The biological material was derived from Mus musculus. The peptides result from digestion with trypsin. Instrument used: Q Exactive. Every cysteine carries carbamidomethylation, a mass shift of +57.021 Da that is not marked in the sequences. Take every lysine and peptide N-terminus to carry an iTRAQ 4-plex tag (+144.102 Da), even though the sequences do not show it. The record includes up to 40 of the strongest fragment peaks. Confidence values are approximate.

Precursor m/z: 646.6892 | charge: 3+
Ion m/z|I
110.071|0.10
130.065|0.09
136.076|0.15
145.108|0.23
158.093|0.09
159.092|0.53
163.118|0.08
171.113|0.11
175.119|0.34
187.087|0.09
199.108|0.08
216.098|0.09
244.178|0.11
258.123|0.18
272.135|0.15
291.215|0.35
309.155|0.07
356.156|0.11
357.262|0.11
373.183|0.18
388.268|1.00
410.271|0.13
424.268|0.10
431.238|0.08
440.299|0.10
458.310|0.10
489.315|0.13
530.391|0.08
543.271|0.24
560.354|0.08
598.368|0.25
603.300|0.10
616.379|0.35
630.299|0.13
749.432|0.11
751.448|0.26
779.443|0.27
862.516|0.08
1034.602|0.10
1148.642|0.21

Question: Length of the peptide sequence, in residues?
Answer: Peptide length = 15 residues.

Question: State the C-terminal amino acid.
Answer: The residue is lysine (K).

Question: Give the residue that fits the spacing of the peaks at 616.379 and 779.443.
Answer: Between the peaks lies a gap of 163.064, matching tyrosine (Y), for which the residue mass is 163.063.

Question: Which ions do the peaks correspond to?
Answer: {"388.268": "y2", "159.092": "imm(W)", "291.215": "y1", "616.379": "b5", "779.443": "b6", "751.448": "a6", "598.368": "b5-H2O", "145.108": "whole tag", "136.076": "imm(Y)", "489.315": "y3", "171.113": "int PT-CO", "244.178": "b1", "357.262": "b2", "458.310": "b3", "440.299": "b3-H2O", "216.098": "int QS", "199.108": "int PT", "560.354": "y4"}

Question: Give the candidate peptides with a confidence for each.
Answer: VLTTGYWPTQSATPK
Certainty: 99%

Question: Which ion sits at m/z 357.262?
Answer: mz=357.262; ion=b2; description=the first 2 residues (VL), charge 1+